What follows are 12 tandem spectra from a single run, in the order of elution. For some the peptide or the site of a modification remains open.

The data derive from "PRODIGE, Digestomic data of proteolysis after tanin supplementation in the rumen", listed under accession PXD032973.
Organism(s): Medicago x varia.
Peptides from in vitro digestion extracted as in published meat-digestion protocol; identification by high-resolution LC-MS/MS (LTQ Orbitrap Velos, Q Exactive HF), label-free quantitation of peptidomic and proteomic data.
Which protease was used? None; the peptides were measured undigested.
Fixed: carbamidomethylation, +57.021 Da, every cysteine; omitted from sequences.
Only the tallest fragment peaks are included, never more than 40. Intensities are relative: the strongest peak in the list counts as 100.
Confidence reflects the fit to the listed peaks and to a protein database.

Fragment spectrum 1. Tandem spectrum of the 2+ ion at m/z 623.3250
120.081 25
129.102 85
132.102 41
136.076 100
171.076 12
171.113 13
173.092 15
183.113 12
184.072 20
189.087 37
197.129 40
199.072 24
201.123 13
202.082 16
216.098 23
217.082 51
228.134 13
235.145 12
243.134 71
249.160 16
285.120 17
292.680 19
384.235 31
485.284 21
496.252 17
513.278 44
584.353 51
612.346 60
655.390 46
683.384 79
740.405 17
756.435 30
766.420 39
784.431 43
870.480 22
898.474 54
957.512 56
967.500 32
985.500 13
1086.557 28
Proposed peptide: LNREVATNSEL, 99%
Theoretical neutral mass: 1244.6361 Da
Identified fragments:
  132.102 y1
  228.134 b2
  243.134 y2-H2O
  384.235 b3
  485.284 a4
  496.252 b4-NH3
  513.278 b4
  584.353 a5
  612.346 b5
  655.390 a6
  683.384 b6
  756.435 a7
  766.420 b7-H2O
  784.431 b7
  870.480 a8
  898.474 b8
  957.512 a9
  967.500 b9-H2O
  985.500 b9

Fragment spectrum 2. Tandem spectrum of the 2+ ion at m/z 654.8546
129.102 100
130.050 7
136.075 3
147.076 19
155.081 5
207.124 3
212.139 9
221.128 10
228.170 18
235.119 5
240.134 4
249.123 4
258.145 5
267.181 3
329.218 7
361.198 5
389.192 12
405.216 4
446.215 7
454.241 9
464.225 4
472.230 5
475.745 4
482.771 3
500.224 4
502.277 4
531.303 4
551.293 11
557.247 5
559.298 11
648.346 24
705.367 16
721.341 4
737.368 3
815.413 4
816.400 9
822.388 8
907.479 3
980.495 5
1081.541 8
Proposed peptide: VKTFQGPPHGIQ, 99%
Theoretical neutral mass: 1307.6986 Da
Identified fragments:
  130.050 y1-NH3
  147.076 y1
  228.170 b2
  329.218 b3
  389.192 internal GPPH
  454.241 y4
  502.277 internal PPHGI
  551.293 y5
  648.346 y6
  705.367 y7
  816.400 y8-NH3
  980.495 y9
  1081.541 y10

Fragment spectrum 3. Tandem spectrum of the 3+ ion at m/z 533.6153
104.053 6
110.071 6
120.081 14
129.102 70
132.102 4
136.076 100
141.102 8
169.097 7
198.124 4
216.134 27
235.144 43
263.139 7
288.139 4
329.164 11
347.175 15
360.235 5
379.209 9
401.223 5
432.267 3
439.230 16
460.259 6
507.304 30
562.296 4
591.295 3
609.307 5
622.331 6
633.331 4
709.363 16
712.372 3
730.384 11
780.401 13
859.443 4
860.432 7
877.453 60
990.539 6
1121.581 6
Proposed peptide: YVSKMIPASDKGRF, 99%
Theoretical neutral mass: 1597.8286 Da
Identified fragments:
  104.053 imm(M)
  120.081 imm(F)
  136.076 imm(Y)
  141.102 internal PA-CO
  169.097 internal PA
  198.124 internal SK-H2O
  216.134 internal SK
  235.144 a2
  263.139 b2
  329.164 internal SKM-H2O
  347.175 internal SKM
  379.209 y3
  401.223 b7-H2O^2
  439.230 y8^2
  460.259 b4-H2O
  507.304 y4
  591.295 b5-H2O
  609.307 b5
  622.331 y5
  709.363 y6
  780.401 y7
  859.443 y8-H2O
  860.432 y8-NH3
  877.453 y8
  990.539 y9
  1121.581 y10

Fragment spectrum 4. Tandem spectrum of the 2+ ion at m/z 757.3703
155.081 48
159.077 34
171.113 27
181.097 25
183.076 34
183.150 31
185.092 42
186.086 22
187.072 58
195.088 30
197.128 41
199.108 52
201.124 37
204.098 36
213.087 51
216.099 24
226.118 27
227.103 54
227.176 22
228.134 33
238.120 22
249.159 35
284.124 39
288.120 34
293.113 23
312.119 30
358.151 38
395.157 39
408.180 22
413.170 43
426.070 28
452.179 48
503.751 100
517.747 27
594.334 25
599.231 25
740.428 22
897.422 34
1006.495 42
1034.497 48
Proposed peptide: (-17.03)-QAETGEIKGHYLNA, 99%
Theoretical neutral mass: 1512.7209 Da
Identified fragments:
  155.081 a2
  183.076 b2
  186.086 y2-H2O
  187.072 y2-NH3
  204.098 y2
  284.124 a3
  288.120 internal ETG
  312.119 b3
  358.151 internal GHY
  395.157 b4-H2O
  413.170 b4
  452.179 b5-H2O
  517.747 b10^2
  599.231 b6
  897.422 b9
  1006.495 a10
  1034.497 b10

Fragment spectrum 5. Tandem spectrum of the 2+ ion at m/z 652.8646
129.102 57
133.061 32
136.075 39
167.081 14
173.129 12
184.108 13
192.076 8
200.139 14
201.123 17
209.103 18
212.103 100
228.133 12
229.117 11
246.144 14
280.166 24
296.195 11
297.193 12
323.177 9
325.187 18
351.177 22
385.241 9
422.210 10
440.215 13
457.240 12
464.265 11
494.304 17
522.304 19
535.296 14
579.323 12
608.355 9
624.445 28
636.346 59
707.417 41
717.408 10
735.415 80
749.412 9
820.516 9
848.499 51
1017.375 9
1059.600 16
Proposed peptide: VTIAHGGVLPNIN, 90%
Theoretical neutral mass: 1303.7248 Da
Identified fragments:
  133.061 y1
  173.129 a2
  184.108 internal PN-CO
  201.123 b2
  209.103 internal AH
  212.103 internal PN
  228.133 y2-H2O
  229.117 y2-NH3
  246.144 y2
  296.195 b3-H2O
  325.187 internal LPN
  351.177 internal HGGV
  385.241 b4
  440.215 y4-NH3
  457.240 y4
  522.304 b5
  579.323 b6
  608.355 a7
  636.346 b7
  707.417 a8
  717.408 b8-H2O
  735.415 b8
  848.499 b9
  1059.600 b11

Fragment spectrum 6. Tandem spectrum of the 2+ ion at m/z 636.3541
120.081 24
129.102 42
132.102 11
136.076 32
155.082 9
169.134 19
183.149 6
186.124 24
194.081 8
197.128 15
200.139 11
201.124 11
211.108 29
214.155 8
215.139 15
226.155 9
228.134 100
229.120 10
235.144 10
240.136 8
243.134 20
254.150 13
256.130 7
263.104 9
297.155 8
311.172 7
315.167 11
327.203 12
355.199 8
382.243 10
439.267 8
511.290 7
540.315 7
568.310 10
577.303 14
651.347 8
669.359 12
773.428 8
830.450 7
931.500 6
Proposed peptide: VQITGPVGKEML, 99%
Theoretical neutral mass: 1270.6955 Da
Identified fragments:
  132.102 y1
  200.139 a2
  211.108 b2-NH3
  228.134 b2
  254.150 internal GPV
  256.130 internal TGP
  297.155 internal GKE-H2O
  311.172 internal GPVG
  315.167 internal GKE
  355.199 internal TGPV
  511.290 internal PVGKE
  577.303 y5
  773.428 y7
  830.450 y8
  931.500 y9

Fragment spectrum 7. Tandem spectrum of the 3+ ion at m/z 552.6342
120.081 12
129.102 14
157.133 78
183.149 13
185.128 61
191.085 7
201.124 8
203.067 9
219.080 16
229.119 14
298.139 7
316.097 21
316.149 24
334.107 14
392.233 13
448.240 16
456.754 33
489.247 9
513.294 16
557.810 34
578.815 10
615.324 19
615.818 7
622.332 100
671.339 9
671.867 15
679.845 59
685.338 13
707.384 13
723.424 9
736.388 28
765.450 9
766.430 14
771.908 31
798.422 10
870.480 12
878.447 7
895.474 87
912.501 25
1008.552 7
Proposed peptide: IAIDSMIPIGRGQRE, 99%
Theoretical neutral mass: 1654.8825 Da
Identified fragments:
  157.133 a2
  185.128 b2
  191.085 internal SM-CO
  201.124 internal ID-CO
  203.067 internal DS
  219.080 internal SM
  229.119 internal ID
  298.139 internal IDS-H2O
  316.097 internal DSM-H2O
  316.149 internal IDS
  334.107 internal DSM
  448.240 y8-NH3^2
  456.754 y8^2
  513.294 y9^2
  578.815 y10^2
  622.332 y11^2
  671.339 y12-NH3^2
  679.845 y12^2
  685.338 y6-NH3
  736.388 y13^2
  771.908 y14^2
  798.422 y7-NH3
  895.474 y8-NH3
  912.501 y8
  1008.552 y9-NH3

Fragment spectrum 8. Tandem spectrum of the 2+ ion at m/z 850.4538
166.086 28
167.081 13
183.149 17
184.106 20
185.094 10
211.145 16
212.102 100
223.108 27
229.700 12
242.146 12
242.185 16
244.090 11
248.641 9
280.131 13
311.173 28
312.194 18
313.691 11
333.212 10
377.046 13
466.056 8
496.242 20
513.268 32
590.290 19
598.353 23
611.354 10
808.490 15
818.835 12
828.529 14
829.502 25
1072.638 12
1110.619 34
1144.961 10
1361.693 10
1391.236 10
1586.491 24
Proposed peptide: IKLDQPLTSNPNVGGF, 75% / IKIDQPLTSNPNVGGF, 15%
The I/L forms fit the peaks equally well.
Identified fragments for the leading candidate:
  166.086 y1
  223.108 y2
  242.185 b2
  280.131 y3
  311.173 internal PNV
  312.194 internal PLT
  513.268 internal PLTSN
  590.290 y6
  598.353 b5
  808.490 b7
  1110.619 b10

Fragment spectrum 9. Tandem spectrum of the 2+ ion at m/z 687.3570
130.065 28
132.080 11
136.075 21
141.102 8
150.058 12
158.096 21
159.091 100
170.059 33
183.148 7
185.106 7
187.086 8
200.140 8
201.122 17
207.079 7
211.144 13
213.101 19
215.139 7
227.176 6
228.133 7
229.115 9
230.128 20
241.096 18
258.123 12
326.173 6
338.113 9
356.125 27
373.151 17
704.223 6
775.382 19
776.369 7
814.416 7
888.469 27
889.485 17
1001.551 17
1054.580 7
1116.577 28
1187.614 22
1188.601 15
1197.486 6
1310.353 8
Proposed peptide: WADIINRANLGM, 90%
Theoretical neutral mass: 1372.6922 Da
Identified fragments:
  150.058 y1
  159.091 imm(W)
  200.140 internal IN-CO
  201.122 internal DI-CO
  207.079 y2
  227.176 internal II
  228.133 internal IN
  229.115 internal DI
  230.128 a2
  258.123 b2
  373.151 b3
  775.382 y7
  888.469 y8
  1001.551 y9
  1116.577 y10
  1187.614 y11

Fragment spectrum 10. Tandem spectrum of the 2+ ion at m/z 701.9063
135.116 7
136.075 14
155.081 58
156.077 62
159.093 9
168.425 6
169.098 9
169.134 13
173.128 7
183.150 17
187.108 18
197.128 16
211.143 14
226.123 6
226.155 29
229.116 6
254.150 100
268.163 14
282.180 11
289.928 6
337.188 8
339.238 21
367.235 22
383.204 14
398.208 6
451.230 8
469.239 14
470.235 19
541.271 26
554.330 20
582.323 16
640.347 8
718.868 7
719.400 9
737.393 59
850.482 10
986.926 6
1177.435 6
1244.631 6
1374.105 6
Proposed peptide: VSLPGVLPVASGGIH, 99%
Theoretical neutral mass: 1401.7980 Da
Identified fragments:
  156.077 y1
  169.098 b2-H2O
  187.108 b2
  254.150 internal PGV
  282.180 b3-H2O
  367.235 internal LPGV
  383.204 y4
  469.239 internal PVASGG
  470.235 y5
  541.271 y6
  640.347 y7
  737.393 y8
  850.482 y9

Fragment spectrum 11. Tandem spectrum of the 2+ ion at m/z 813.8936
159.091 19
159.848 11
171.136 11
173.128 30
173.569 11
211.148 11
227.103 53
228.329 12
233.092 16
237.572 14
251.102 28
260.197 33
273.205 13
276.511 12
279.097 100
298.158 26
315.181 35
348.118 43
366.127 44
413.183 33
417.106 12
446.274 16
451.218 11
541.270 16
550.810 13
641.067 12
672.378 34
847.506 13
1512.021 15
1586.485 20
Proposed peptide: YDSIAAGNYPEWKL, 90%
Theoretical neutral mass: 1625.7726 Da
Identified fragments:
  159.091 imm(W)
  227.103 internal PE
  251.102 a2
  260.197 y2
  279.097 b2
  315.181 internal WK
  348.118 b3-H2O
  366.127 b3
  413.183 internal PEW
  446.274 y3
  672.378 y5

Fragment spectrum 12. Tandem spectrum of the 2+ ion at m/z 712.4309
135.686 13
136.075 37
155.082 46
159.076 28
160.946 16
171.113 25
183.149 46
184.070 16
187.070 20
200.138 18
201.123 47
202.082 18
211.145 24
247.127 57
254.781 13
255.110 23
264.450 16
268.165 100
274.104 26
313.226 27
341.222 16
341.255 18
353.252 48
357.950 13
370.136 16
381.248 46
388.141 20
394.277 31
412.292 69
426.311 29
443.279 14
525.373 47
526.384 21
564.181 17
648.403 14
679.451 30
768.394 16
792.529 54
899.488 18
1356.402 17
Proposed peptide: LAKVLPGLIGGSADL, 90%
Theoretical neutral mass: 1422.8446 Da
Identified fragments:
  184.070 internal GGS-H2O
  202.082 internal GGS
  247.127 y2
  268.165 internal LPG
  274.104 internal SAD
  313.226 b3
  341.255 internal KVL
  381.248 internal LPGL
  394.277 b4-H2O
  412.292 b4
  525.373 b5
  679.451 b7
  792.529 b8
  899.488 y10